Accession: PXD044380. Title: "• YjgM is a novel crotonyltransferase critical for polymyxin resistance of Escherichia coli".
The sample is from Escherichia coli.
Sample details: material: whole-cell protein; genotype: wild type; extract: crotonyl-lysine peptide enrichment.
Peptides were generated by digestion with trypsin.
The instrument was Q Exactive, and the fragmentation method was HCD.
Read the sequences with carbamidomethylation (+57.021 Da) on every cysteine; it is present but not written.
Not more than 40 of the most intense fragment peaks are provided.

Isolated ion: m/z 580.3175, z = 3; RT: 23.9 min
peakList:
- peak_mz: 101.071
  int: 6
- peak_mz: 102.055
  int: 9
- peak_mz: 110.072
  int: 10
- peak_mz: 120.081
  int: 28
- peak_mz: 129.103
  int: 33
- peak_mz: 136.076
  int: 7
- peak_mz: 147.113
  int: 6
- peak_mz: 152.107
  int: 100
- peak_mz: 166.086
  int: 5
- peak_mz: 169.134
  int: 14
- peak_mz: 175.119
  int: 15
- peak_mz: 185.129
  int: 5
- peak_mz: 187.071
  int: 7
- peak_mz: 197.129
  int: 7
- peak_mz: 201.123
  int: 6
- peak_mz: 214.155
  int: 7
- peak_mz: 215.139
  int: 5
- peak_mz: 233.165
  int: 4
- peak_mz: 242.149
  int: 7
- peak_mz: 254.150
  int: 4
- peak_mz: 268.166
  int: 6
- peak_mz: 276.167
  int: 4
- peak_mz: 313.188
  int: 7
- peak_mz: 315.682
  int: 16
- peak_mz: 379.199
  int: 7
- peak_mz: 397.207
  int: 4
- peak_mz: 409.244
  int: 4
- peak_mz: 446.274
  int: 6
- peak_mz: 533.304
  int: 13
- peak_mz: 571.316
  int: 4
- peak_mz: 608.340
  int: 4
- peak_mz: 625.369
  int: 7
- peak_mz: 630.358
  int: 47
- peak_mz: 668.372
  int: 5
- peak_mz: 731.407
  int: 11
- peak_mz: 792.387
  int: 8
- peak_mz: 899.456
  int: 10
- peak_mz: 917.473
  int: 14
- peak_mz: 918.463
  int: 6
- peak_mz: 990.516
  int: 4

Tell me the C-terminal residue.
The residue is arginine (R).

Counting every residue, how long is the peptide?
Its length is 16 residues.

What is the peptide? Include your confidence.
QLALEAK(cr)GETPSAVTR (99%)

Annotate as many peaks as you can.
101.07 is a1 | 102.06 is E immonium | 175.12 is y1 | 214.16 is a2 | 242.15 is b2 | 276.17 is y2 | 313.19 is b3 | 315.68 is y6^2 | 379.20 is int EAK(cr)-H2O | 397.21 is int EAK(cr) | 409.24 is b4-NH3 | 446.27 is y4 | 533.30 is y5 | 608.34 is b6-H2O | 630.36 is y6 | 731.41 is y7 | 899.46 is y9-H2O | 917.47 is y9

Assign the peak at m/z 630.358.
The peak at m/z 630.358 belongs to y6, i.e. the last 6 residues (PSAVTR), charge 1+.

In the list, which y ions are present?
y1, y2, y4, y5, y6, y7 and y9.

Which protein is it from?
Chemotaxis protein CheA (cheA, P07363), residues 125 to 140.

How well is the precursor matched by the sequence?
That is an error of +2.6 ppm, since the calculated m/z is 580.3160.